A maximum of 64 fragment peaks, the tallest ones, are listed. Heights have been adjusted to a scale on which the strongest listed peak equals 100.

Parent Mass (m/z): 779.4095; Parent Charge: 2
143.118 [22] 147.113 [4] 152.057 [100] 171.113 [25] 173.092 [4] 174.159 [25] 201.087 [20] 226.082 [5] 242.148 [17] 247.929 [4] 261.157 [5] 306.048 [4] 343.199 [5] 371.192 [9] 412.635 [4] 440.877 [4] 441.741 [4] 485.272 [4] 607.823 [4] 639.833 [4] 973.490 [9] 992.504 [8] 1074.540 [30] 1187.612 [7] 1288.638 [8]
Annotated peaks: 147.113 [y1 +K]; 261.157 [y2 +N]; 973.490 [y8]; 1074.540 [y9 +T]; 1187.612 [y10 +L]; 171.113 [b2 +AV]; 242.148 [b3 +A]; 371.192 [b4 +E]; 485.272 [y4-17]; 143.118 [a2]; 343.199 [a4]
Best candidate: AVAELTDQLDQLNK
Match confidence: confident
Modified residues: none
Molecular formula: C66H112N18O25
Monoisotopic mass: 1556.8046 Da
Mass error: -0.1 ppm
Protein: Myosin-4 (unc-54, P02566)
Species: Caenorhabditis elegans
Observed mass: 1556.804 Da
Cleavage: one end was not made by the enzyme
Residues the ladder does not order: A1-V2, D7-L12

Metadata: Sample species: Caenorhabditis elegans. Conditions of this sample: material: whole worm lysate, RNA bait pulldown; time: gravid adult; medium: NGM plates with E. coli HB101. Digest: trypsin. The spectra were recorded on Q Exactive. The software merged each recognised isotope cluster into one peak at charge 1.